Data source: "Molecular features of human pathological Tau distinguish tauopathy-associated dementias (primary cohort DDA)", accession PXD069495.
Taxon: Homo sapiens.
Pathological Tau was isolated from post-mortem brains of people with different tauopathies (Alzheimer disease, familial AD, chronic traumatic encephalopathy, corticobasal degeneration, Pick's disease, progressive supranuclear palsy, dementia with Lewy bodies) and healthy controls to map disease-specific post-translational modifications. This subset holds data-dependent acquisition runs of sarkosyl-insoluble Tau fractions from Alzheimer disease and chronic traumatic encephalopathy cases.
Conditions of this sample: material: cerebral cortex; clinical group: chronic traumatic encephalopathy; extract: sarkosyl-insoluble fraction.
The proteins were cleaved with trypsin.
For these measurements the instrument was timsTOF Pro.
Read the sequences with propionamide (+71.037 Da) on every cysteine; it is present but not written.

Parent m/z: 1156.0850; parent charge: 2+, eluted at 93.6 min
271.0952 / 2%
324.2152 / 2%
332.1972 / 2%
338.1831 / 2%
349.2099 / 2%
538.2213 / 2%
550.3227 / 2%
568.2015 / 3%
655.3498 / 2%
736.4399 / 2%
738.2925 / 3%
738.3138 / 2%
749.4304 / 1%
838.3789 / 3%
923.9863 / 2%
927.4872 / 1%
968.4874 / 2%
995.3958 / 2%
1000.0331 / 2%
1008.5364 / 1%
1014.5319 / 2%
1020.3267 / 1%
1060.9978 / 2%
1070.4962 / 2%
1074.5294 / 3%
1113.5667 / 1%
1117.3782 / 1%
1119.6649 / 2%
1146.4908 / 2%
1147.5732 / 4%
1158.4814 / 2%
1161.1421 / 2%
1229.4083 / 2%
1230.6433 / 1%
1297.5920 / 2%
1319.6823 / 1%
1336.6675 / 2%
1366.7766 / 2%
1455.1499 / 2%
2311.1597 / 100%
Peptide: EGHEDVAAFLLDHGASLSITTK
ID confidence: 60%
Annotation:
y3	349.2099
b5	568.2015
b7	738.3138
y7	749.4304
p-NH3++	1147.5732
b12	1297.5920
p	2311.1597